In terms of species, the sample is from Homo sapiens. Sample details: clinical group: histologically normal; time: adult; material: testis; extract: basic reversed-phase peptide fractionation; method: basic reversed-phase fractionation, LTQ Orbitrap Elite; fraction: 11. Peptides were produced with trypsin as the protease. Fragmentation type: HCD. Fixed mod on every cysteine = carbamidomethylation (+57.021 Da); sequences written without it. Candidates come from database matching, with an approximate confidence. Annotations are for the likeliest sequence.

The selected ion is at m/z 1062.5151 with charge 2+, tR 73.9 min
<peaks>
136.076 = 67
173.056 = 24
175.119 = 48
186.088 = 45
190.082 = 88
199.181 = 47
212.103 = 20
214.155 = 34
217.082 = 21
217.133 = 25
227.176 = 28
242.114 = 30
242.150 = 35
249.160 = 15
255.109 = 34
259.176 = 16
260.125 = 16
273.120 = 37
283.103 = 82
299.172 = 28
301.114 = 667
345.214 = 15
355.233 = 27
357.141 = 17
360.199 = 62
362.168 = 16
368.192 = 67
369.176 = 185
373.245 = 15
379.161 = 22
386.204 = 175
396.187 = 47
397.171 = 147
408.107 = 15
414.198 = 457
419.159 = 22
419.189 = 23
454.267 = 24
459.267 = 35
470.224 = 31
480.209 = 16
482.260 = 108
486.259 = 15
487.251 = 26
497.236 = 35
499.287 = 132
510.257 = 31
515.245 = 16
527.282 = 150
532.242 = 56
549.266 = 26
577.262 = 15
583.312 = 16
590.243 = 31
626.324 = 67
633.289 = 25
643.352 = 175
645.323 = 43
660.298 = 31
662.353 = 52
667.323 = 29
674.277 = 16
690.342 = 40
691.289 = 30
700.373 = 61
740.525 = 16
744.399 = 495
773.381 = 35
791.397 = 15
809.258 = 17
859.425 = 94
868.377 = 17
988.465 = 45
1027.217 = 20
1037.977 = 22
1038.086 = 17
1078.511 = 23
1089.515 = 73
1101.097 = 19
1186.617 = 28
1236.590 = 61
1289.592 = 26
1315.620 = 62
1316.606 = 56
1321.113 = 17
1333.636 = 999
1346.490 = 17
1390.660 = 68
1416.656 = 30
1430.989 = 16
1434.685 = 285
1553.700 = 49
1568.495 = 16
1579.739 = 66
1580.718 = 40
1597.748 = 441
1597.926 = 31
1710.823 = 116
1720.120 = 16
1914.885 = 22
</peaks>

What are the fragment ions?
  175.119 y1 +R
  360.199 y3 +GQ
  459.267 y4 +V
  643.352 y6 +PS
  744.399 y7 +T
  859.425 y8 +D
  988.465 y9 +E
  1089.515 y10 +T
  1236.590 y11 +F
  1333.636 y12 +P
  667.323 y12²⁺
  1434.685 y13 +T
  1597.748 y14 +Y
  1710.823 y15 +I
  173.056 b2 +N(+0.98)G
  301.114 b3 +Q
  414.198 b4 +L
  527.282 b5 +I
  690.342 b6 +Y
  791.397 b7 +T
  626.324 y6-NH3
  1315.620 y12-H2O
  1316.606 y12-NH3
  1579.739 y14-H2O
  1580.718 y14-NH3
  283.103 b3-H2O
  396.187 b4-H2O
  397.171 b4-NH3
  510.257 b5-NH3
  773.381 b7-H2O
  273.120 a3
  386.204 a4
  499.287 a5
  662.353 a6
  186.088 internal GQ
  199.181 internal LI-CO
  214.155 internal QL-CO
  217.082 internal DT
  227.176 internal LI
  242.150 internal QL
  299.172 internal GQL
  355.233 internal QLI
  362.168 internal YTP
  590.243 internal PFTED
  691.289 internal PFTEDT
  136.076 imm(Y)

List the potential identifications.
N(+0.98)GQLIYTPFTEDTPSVGQR
P(correct): 95%
Not ruled out: none found